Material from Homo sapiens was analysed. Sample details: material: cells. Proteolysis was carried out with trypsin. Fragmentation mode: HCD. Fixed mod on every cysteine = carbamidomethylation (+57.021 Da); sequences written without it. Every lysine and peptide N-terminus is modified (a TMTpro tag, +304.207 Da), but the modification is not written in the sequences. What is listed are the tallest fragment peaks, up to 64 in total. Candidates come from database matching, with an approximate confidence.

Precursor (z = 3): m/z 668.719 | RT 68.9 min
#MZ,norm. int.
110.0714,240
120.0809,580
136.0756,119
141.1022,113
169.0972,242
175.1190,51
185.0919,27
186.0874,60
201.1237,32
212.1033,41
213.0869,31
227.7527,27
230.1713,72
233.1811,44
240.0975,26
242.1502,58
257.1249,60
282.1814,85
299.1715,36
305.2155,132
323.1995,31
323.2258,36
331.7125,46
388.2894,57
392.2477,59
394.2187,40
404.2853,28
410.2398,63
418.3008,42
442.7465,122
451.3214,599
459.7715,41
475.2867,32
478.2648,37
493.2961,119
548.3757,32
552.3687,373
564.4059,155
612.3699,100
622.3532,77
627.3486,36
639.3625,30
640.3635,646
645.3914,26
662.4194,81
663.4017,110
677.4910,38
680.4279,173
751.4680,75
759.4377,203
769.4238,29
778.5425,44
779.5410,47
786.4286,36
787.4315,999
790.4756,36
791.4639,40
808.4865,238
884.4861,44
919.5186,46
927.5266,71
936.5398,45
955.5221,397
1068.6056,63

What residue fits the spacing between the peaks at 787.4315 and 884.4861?
The gap comes to 97.0546. The residue that fits is proline (P), residue mass 97.0528.

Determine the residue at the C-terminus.
Lysine [K].

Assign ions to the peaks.
787.43,b4
640.36,b3
451.32,y1
120.08,immonium F
955.52,b6
552.37,y2
169.10,int(PA)
808.49,y5
759.44,a4
680.43,y3
305.22,tag ion
493.30,b2
141.10,int(PA-CO)
663.40,y3-NH3
612.37,a3
282.18,int(PAL)
662.42,y3-H2O
622.35,b3-H2O
751.47,y4
927.53,a6
410.24,int(PALQ)
1068.61,b7
257.12,int(QGA)
186.09,int(QG)
392.25,b1
242.15,int(LQ)
919.52,y6-NH3
331.71,y3-H2O²⁺
936.54,y6
884.49,b5
459.77,y6-H2O²⁺
791.46,y5-NH3
790.48,y5-H2O
299.17,int(LQG)
475.29,b2-H2O
769.42,b4-H2O

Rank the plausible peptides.
STFFPALQGAQTK
Probability: 0.99
Close rivals: none found

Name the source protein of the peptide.
Tryptophan--tRNA ligase, cytoplasmic (WARS1, P23381), residues 337 to 349.